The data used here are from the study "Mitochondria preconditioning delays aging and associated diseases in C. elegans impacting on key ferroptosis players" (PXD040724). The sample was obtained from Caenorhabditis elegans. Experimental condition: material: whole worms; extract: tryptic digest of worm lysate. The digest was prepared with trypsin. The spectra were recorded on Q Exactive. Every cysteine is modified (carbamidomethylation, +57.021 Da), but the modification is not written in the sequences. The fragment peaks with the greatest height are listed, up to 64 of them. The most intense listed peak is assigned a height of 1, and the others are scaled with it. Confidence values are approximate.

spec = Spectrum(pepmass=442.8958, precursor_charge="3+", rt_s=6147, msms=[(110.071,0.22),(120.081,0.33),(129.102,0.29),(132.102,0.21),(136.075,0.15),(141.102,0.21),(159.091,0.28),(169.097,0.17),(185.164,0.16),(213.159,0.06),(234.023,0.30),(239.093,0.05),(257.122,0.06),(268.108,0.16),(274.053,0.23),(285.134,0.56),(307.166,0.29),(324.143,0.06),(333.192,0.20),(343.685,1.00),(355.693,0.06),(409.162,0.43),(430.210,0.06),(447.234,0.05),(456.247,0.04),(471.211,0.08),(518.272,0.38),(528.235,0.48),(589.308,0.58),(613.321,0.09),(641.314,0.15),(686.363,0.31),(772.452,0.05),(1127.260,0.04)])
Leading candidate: FHWGIPAANWK (prob. 0.99)
Monoisotopic mass: 1325.6669 Da
Precursor mass error: -1.0 ppm
Intensity explained: 71%
Protein: CUB_2 domain-containing protein (C34H4.2, O45143)
Taxon: Caenorhabditis elegans
Observed mass: 1325.666 Da
Peak labels: 110.071: Imm-H, 120.081: Imm-F, 129.102: y1-H2O, 141.102: internal-PA-CO, 159.091: Imm-W, 169.097: internal-PA, 257.122: internal-AAN, 285.134: b2, 324.143: internal-HW, 333.192: y2, 343.685: y6++, 430.210: y3-NH3, 447.234: y3, 471.211: b3, 518.272: y4, 528.235: b4, 589.308: y5, 613.321: a5, 641.314: b5, 686.363: y6